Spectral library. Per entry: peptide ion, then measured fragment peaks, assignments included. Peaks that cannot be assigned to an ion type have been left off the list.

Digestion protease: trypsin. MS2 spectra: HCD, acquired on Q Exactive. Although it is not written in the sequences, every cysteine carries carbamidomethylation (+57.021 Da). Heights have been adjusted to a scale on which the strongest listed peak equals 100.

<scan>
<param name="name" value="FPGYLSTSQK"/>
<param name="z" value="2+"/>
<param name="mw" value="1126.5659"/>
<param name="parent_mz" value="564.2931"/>
<mass_to_charge>86.097 120.081 136.076 129.103 147.113 201.124 155.082 883.452 318.145 84.082 183.113 130.086 217.134 490.757 663.367 84.045 550.284 258.145 362.204 826.430 101.071 127.087 302.150 245.128 463.251 173.129 431.231 249.161 216.098 257.160 275.172 277.155 334.177</mass_to_charge>
<h>100 99 54 54 43 41 39 36 35 33 25 22 22 21 21 18 17 15 13 13 12 11 11 10 9 8 8 8 7 6 5 5 5</h>
<assignment>"imm. L/I" "imm. F" "imm. Y" "y1-H2O" "y1" "internal-LS" "internal-PG" "y8" "internal-PGY" "imm. K-NH3" "internal-LS-H2O" "y1-NH3" "a2" "y9(2+)" "y6" "imm. Q-NH3" "y5" "y2-NH3" "y3" "y7" "imm. Q" "internal-PG-CO" "b3" "b2" "y4" "internal-LS-CO" "internal-PGYL" "internal-YL-CO" "internal-SQ" "y2-H2O" "y2" "internal-YL" "internal-GYL"</assignment>
</scan>
ID confidence: secure

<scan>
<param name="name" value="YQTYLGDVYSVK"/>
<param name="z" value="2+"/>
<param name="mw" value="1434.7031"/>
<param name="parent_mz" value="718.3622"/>
<mass_to_charge>136.076 292.129 767.394 147.113 275.103 129.103 496.277 1144.591 333.214 375.167 101.072 595.346 130.087 237.124 880.477 265.119 212.103 286.140 393.178 1043.542 272.124 230.114 246.181 376.151 247.108 449.206 249.159 277.156</mass_to_charge>
<h>100 23 18 14 14 13 12 10 10 8 8 7 7 7 7 6 5 5 4 4 4 4 4 3 3 3 3 3</h>
<assignment>"imm. Y" "b2" "y7" "y1" "b2-NH3" "y1-H2O" "y4" "y10" "y3" "b3-H2O" "imm. Q" "y5" "y1-NH3" "internal-TY-CO" "y8" "internal-TY" "internal-QT-H2O" "internal-LGD" "b3" "y9" "internal-GDV" "internal-QT" "y2" "b3-NH3" "internal-TY-H2O" "internal-YLGD" "internal-YL-CO" "internal-YL"</assignment>
</scan>
ID confidence: secure

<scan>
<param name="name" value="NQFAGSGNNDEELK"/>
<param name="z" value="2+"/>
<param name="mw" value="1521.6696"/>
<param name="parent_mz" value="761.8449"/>
<mass_to_charge>243.109 226.082 1062.471 120.081 1133.512 147.113 390.178 129.103 1280.577 260.197 918.416 130.087 371.229 633.310 518.284 373.151</mass_to_charge>
<h>100 57 50 49 34 33 33 29 26 26 19 15 14 14 12 12</h>
<assignment>"b2" "b2-NH3" "y10" "imm. F" "y11" "y1" "b3" "y1-H2O" "y12" "y2" "y8" "y1-NH3" "y3-H2O" "y5" "y4" "b3-NH3"</assignment>
</scan>
ID confidence: secure

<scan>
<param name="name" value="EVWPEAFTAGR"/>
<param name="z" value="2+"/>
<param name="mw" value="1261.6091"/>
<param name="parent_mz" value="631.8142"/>
<mass_to_charge>159.092 201.124 848.427 120.081 229.119 622.331 175.119 751.373 158.093 102.056 424.718 551.295 404.227</mass_to_charge>
<h>100 43 31 17 14 11 9 7 7 6 4 4 3</h>
<assignment>"imm. W" "a2" "y8" "imm. F" "b2" "y6" "y1" "y7" "y1-NH3" "a1" "y8(2+)" "y5" "y4"</assignment>
</scan>
ID confidence: secure